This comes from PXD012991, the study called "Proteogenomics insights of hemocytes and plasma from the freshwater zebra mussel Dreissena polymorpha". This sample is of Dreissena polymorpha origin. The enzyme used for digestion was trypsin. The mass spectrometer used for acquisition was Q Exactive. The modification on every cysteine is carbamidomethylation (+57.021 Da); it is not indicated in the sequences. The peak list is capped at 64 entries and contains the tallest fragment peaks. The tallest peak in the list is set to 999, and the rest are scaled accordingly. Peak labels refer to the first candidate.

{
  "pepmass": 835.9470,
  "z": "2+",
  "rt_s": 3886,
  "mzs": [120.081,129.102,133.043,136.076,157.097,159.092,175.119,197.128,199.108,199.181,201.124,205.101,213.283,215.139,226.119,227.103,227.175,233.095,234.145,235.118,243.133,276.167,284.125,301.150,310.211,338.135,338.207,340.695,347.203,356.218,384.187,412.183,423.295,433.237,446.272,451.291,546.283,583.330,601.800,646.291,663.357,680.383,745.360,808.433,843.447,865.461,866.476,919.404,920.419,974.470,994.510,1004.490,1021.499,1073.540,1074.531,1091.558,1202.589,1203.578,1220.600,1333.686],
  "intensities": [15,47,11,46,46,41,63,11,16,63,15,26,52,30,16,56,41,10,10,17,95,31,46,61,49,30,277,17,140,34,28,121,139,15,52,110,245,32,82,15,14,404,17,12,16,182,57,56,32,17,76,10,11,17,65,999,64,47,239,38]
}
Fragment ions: y1 +R (175.119) | y2 +T (276.167) | y3 +A (347.203) | y4 +V (446.272) | y5 +H (583.330) | y6 +P (680.383) | y8 +GQ (865.461) | y8²⁺ (433.237) | y9 +E (994.510) | y10 +P (1091.558) | y10²⁺ (546.283) | y11 +E (1220.600) | y12 +I (1333.686) | b3 +[Gln->pyro-Glu]-QLL (338.207) | b4 +I (451.291) | y6-NH3 (663.357) | y10-H2O (1073.540) | y10-NH3 (1074.531) | y11-H2O (1202.589) | y11-NH3 (1203.578) | y11-H2O²⁺ (601.800) | a2 (197.128) | a3 (310.211) | a4 (423.295) | internal-EP-CO (199.108) | internal-LL-CO (199.181) | internal-IE-CO (215.139) | internal-QP (226.119) | internal-EP (227.103) | internal-LL (227.175) | internal-PH (235.118) | internal-IE (243.133) | internal-PEG (284.125) | internal-LIE (356.218) | internal-PEGQ (412.183) | internal-PEGQPH (646.291)
Best hit: [Gln->pyro-Glu]-QLLIEPEGQPHVATR
Assignment confidence: 99%
Not ruled out: n/a
Chemical formula: C74H119N21O23
Theoretical neutral mass: 1669.8788 Da
Matched intensity: 85%
Cleavages seen: 11 of 14
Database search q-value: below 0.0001
Order taken from the database: Q1-L3, G8-Q9